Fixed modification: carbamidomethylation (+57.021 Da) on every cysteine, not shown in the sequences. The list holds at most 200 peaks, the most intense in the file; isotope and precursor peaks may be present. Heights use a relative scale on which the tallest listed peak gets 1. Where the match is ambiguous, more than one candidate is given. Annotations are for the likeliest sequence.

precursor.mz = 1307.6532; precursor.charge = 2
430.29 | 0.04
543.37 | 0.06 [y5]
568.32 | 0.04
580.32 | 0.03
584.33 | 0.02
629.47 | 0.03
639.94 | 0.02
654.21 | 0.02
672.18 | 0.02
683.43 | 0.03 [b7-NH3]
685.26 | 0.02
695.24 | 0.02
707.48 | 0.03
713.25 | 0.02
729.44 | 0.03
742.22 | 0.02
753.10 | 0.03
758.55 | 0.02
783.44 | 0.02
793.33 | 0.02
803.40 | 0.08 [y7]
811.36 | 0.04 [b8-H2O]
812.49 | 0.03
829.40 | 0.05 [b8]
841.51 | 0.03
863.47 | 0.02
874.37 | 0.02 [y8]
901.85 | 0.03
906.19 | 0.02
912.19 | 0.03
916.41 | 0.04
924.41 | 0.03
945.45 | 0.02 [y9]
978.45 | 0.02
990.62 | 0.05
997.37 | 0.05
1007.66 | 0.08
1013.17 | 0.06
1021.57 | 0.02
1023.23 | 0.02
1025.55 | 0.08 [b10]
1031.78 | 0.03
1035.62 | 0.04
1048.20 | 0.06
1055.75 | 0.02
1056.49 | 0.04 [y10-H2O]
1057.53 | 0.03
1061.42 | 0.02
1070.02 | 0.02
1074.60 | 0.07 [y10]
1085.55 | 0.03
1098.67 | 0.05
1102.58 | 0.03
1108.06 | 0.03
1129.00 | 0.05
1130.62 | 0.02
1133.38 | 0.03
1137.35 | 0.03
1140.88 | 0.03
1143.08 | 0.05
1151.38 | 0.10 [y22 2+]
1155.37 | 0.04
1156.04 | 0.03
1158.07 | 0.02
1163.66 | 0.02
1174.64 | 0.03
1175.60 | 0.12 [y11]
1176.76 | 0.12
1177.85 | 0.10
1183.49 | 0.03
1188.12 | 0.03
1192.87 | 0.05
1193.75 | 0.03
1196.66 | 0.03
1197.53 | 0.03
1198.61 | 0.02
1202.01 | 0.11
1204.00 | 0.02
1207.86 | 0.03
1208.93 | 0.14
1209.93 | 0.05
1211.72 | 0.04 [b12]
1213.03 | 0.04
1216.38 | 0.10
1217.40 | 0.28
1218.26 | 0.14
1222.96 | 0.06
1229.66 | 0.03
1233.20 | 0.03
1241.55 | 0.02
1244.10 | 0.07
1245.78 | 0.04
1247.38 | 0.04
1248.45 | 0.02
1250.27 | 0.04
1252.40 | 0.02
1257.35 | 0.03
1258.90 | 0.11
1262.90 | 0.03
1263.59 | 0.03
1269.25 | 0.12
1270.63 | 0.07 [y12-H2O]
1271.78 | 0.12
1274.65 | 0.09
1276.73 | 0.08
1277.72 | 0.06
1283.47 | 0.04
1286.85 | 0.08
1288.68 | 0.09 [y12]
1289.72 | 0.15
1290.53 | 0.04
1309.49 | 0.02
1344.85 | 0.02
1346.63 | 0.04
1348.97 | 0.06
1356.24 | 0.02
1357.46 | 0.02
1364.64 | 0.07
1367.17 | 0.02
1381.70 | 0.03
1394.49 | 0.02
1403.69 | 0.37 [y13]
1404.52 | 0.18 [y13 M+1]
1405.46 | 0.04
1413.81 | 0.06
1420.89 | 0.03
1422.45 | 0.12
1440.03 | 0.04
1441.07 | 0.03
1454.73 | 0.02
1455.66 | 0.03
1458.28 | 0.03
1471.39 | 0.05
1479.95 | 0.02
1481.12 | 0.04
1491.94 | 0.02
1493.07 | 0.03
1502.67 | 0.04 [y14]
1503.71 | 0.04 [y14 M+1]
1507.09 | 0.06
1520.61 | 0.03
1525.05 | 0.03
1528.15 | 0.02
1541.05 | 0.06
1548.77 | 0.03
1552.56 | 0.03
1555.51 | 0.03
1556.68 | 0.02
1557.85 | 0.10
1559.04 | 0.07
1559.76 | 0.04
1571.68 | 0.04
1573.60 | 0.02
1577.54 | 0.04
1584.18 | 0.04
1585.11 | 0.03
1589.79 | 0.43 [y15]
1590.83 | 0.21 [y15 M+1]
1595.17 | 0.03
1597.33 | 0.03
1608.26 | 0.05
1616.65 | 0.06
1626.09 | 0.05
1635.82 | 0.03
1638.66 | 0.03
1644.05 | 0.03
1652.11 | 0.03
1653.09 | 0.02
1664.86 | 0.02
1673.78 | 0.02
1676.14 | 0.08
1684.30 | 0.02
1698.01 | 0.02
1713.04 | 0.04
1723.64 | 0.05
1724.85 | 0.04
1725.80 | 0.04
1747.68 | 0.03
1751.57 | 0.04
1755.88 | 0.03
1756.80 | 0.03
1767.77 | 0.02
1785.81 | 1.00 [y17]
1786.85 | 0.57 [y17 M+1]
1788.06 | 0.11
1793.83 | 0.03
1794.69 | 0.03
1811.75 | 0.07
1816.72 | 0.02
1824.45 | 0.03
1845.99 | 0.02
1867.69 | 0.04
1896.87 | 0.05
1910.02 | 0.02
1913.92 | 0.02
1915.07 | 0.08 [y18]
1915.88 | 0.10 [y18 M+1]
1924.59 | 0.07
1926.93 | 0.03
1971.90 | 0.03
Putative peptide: VTLSGNQEPVSVDITEAAMELGPEK, 99%
Elemental formula: C111H184N28O42S; Calculated monoisotopic mass: 2613.2844 Da; Precursor error: +2.9 ppm; Bond coverage: 13 of 24; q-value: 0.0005; Protein: Nucleoid-associated protein (KP509_35G009300, A0A8T2QEH2); Protein positions: 121-145; Taxon: Ceratopteris richardii

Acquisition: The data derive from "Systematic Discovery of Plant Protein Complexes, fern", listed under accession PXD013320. The sample was obtained from Ceratopteris richardii. The sample: run type: fraction series; material: frond extract; extract: native extract, size exclusion chromatography. Peptides were generated by digestion with trypsin. The spectra were recorded on Orbitrap Fusion. Fragment masses are of low resolution, good to about 0.5 m/z.